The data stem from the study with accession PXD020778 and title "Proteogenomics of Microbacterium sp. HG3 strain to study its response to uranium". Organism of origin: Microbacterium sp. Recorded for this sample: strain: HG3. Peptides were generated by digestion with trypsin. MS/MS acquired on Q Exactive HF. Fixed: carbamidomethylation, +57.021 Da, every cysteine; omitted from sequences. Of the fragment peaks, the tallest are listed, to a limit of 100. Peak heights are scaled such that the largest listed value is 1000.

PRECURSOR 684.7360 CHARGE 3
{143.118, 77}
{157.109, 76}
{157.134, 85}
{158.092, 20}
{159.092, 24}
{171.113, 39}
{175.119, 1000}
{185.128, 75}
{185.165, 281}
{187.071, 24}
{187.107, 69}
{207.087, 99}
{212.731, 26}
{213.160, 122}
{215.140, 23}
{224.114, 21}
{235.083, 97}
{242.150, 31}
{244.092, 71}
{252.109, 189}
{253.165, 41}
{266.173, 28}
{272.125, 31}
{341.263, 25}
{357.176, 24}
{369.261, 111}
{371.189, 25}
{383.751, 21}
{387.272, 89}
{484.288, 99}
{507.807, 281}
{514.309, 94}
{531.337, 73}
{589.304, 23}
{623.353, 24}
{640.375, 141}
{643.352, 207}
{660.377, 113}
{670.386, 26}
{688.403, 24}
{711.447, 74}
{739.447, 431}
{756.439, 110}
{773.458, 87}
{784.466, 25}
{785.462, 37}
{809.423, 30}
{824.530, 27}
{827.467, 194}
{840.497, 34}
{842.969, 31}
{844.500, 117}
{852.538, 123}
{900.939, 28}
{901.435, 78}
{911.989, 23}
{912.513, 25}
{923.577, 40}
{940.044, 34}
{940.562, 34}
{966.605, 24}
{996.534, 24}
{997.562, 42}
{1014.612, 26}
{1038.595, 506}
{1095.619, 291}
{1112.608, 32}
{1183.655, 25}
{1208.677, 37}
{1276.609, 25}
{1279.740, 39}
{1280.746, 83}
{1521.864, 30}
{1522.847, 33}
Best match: VIRDGVVLADGLAIESLRR (confidence 50%); VIRDGVVIADGLAIESLRR (confidence 50%)
The sequence fits with Ile and with Leu.
Precursor neutral mass: 2051.186 Da
Annotated peaks under the best match: 143.12: internal GL-CO; 157.11: y1-H2O+; 157.13: internal LA-CO; 158.09: y1-NH3+; 171.11: internal GL; 175.12: y1+; 185.13: internal LA; 185.17: a2+; 187.07: internal AD; 213.16: b2+; 242.15: internal GLA; 244.09: internal ADG; 266.17: y4++; 272.13: internal DGV; 341.26: a3+; 357.18: internal LADG; 369.26: b3+; 484.29: b4+; 507.81: y9++; 514.31: y4-NH3+; 531.34: y4+; 623.35: b6-NH3+; 640.38: b6+; 643.35: y5-NH3+; 660.38: y5+; 688.40: b14-NH3++; 711.45: a7+; 739.45: b7+; 773.46: y6+; 824.53: a8+; 827.47: y7-NH3+; 844.50: y7+; 852.54: b8+; 923.58: b9+; 940.56: y8-NH3+; 1014.61: y9+; 1038.60: b10+; 1095.62: b11+; 1112.61: y10-NH3+; 1183.66: y11-NH3+; 1279.74: b13+; 1521.86: b15+